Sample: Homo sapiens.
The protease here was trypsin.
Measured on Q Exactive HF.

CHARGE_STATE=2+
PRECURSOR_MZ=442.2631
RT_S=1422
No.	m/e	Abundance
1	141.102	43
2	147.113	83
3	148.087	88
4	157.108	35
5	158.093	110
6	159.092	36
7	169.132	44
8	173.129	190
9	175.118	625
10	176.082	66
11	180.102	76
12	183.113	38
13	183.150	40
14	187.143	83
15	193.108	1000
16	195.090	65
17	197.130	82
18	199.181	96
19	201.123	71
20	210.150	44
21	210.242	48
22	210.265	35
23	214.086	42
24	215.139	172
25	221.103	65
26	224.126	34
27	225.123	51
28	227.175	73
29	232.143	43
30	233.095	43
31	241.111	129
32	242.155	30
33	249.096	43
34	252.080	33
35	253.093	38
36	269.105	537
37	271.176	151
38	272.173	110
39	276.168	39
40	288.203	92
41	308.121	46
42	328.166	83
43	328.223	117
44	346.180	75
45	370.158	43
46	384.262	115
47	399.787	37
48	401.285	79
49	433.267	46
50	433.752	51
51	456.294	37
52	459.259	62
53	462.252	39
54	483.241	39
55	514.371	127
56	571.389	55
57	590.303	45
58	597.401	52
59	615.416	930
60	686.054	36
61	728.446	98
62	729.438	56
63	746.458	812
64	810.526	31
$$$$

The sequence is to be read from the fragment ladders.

A precursor at m/z 442.2631 with charge 2+ means a neutral mass of 882.512 Da.

Beginning at water plus a proton (19.018), read the y ions from the C-terminus:
y1 175.118: +156.100 = R
y2 288.203: +113.085 = L/I
y3 401.285: +113.082 = L/I
y4 514.371: +113.086 = L/I
y5 615.416: +101.045 = T
y6 746.458: +131.042 = M
Step from the final y ion to the whole peptide (MH+): 137.06 = H

b ladder from the N-terminus, baseline proton = 1.007:
b2 269.105: +268.098 = possibly H + M
b3 370.158: +101.053 = T
b4 483.241: +113.083 = L/I
Subtracting water and the last b ion from MH+: 382.27 = a stretch of undetermined residues

Peptide match HMTILIR; calc. mass 882.511 Da. The mass differences alone cannot distinguish L from I.

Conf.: confident
Annotation: 175.118 (y1); 288.203 (y2); 401.285 (y3); 514.371 (y4); 615.416 (y5); 746.458 (y6); 269.105 (b2); 370.158 (b3); 483.241 (b4); 157.108 (y1-H2O); 158.093 (y1-NH3); 271.176 (y2-NH3); 384.262 (y3-NH3); 597.401 (y5-H2O); 728.446 (y6-H2O); 729.438 (y6-NH3); 241.111 (a2); 433.752 (precursor-NH3²⁺); 187.143 (int(TI-CO)); 197.130 (int(TI-H2O)); 199.181 (int(IL-CO)); 215.139 (int(TI)); 227.175 (int(IL)); 233.095 (int(MT)); 328.166 (int(MTI-H2O)); 328.223 (int(TIL)); 346.180 (int(MTI))